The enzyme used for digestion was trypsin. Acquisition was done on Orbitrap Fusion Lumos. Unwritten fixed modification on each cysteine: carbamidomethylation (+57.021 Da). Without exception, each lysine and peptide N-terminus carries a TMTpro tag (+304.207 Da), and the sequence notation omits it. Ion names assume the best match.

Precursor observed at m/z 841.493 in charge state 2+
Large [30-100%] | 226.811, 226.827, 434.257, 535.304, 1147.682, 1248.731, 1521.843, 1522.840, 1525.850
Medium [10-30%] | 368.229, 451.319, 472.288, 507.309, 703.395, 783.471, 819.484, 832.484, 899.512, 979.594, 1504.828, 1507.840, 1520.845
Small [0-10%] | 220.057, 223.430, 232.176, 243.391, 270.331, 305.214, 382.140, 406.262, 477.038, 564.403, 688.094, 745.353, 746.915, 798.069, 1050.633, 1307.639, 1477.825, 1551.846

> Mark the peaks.
whole tag = 305.214 | y3-NH3 = 368.229 | a1 = 406.262 | b1 = 434.257 | y4 = 472.288 | a2 = 507.309 | b2 = 535.304 | b4 = 703.395 | y7 = 783.471 | precursor-H2O 2+ = 832.484 | b6 = 899.512 | y9 = 979.594 | y10 = 1050.633 | y11 = 1147.682 | y12 = 1248.731

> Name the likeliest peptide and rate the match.
#1 ETPAPVPTLSPLR	99%

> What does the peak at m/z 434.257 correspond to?
The identity of the m/z 434.257 peak is b1: the first residue (E), charge 1+.

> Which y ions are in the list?
y4, y7, y9, y10, y11 and y12.

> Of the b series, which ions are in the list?
b1, b2, b4 and b6.

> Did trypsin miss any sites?
Missed sites: 0.